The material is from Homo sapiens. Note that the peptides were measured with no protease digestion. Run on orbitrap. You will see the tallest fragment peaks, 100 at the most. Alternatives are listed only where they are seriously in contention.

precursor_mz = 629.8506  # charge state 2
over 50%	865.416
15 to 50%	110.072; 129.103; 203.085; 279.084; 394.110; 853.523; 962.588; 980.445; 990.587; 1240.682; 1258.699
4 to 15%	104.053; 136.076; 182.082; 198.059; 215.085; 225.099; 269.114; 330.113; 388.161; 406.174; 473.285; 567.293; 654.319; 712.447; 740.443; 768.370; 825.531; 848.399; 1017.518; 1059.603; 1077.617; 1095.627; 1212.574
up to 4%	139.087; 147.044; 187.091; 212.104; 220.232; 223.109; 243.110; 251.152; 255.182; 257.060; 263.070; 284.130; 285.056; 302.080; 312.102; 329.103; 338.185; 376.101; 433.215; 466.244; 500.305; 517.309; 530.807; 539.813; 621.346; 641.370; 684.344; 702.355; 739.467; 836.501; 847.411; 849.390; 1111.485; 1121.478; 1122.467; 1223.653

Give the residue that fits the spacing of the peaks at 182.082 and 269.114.
Gap 87.032: serine (S), residue mass 87.032.

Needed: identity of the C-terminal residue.
Residue: tyrosine (Y).

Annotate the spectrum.
182.082 = y1 +Y | 269.114 = y2 +S | 406.174 = y3 +H | 1017.518 = y8 | 641.370 = b5 | 740.443 = b6 +V | 853.523 = b7 +L | 990.587 = b8 +H | 1077.617 = b9 +S | 388.161 = y3-18 | 836.501 = b7-17 | 1059.603 = b9-18 | 712.447 = a6 | 825.531 = a7 | 962.588 = a8 | 1258.699 = precursor | 110.072 = immonium H | 136.076 = immonium Y

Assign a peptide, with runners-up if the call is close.
KINREVLHSY
Estimated probability: 0.99
Lower-ranked matches: none found
Another precursor seems to contribute: M(ox)MDPNSTQRY/2 at m/z 629.77, with 279.084 = b2 | 338.185 = y2 | 394.110 = b3 | 466.244 = y3 | 567.293 = y4 | 654.319 = y5 | 768.370 = y6 | 865.416 = y7 | 980.445 = y8 | 1111.485 = y9